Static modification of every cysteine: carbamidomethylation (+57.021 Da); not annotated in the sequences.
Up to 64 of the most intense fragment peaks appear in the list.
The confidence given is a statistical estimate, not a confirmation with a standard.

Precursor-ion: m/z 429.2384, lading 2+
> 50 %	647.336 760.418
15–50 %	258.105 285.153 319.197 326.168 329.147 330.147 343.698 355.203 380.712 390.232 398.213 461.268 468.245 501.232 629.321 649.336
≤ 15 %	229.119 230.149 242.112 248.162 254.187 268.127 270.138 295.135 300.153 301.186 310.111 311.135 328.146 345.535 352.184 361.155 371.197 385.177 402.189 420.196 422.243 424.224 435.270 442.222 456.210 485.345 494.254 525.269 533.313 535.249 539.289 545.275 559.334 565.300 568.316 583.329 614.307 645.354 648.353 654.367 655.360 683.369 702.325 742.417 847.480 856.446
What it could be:
  PLDAAAATK [very strong, 99%]
Formula: C37H64N10O13 | Precursor error: -3.7 ppm | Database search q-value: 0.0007 | Source protein: RagB/SusD domain protein (Fjoh_2044, A5FI96) | Location: 304-312
Marked peaks: 229.119 (int(LD)); 230.149 (y(2)-H2O); 248.162 (y(2)); 285.153 (int(AAAA)); 300.153 (int(LDA)); 301.186 (y(3)-H2O); 319.197 (y(3)); 326.168 (b(3)); 329.147 (int(DAAA)); 380.712 (y(8) 2+); 390.232 (y(4)); 461.268 (y(5)); 468.245 (b(5)); 539.289 (b(6)); 629.321 (y(7)-H2O); 647.336 (y(7)); 742.417 (y(8)-H2O); 760.418 (y(8))

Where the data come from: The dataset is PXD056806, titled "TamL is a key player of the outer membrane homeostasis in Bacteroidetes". Sample source (organism): Flavobacterium johnsoniae. Protease used: trypsin. What were the spectra measured on? timsTOF Pro.